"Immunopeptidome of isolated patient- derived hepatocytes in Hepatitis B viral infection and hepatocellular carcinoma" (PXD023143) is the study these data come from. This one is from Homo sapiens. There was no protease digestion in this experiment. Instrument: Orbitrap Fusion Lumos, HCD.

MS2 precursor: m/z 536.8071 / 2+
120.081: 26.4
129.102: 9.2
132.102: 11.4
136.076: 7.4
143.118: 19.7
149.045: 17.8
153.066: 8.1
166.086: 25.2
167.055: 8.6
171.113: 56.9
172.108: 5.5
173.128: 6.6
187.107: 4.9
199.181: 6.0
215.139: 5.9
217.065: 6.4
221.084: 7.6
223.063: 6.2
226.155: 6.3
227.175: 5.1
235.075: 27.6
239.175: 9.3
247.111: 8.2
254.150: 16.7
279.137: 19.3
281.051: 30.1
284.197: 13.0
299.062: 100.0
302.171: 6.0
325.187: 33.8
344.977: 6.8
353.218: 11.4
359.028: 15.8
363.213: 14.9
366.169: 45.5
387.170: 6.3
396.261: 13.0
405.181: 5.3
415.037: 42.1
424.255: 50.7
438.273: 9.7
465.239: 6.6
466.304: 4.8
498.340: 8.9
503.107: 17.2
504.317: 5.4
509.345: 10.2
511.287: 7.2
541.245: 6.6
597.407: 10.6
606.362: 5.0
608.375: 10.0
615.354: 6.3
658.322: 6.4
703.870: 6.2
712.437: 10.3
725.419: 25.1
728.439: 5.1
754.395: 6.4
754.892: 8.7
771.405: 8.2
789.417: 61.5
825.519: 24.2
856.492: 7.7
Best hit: VALPGVAVSM(+15.99)L (0.99)
Formula: C48H85N11O14S; Calculated mass: 1071.5998 Da; Precursor error: -0.2 ppm; Matched intensity: 41%; Bonds covered: 7 of 10; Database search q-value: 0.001; From protein: Cytochrome c oxidase subunit 6A1, mitochondrial (COX6A1, P12074); Position in protein: 45-55; Organism: Homo sapiens; Neutral mass: 1071.600 Da; Residues whose order the peaks leave open: V1-A2, P4-G5, V6-A7
What each peak is:
m/z 132.10: y1
m/z 143.12: a2
m/z 171.11: b2
m/z 215.14: y2-CH4SO
m/z 254.15: PGV internal
m/z 279.14: y2
m/z 284.20: b3
m/z 302.17: y3-CH4SO
m/z 325.19: PGVA internal
m/z 366.17: y3
m/z 405.18: AVSM(+15.99) internal
m/z 424.26: PGVAV internal
m/z 438.27: b5
m/z 465.24: y4
m/z 511.29: PGVAVS internal
m/z 608.38: b7
m/z 725.42: y8-CH4SO
m/z 771.41: y8-H2O
m/z 789.42: y8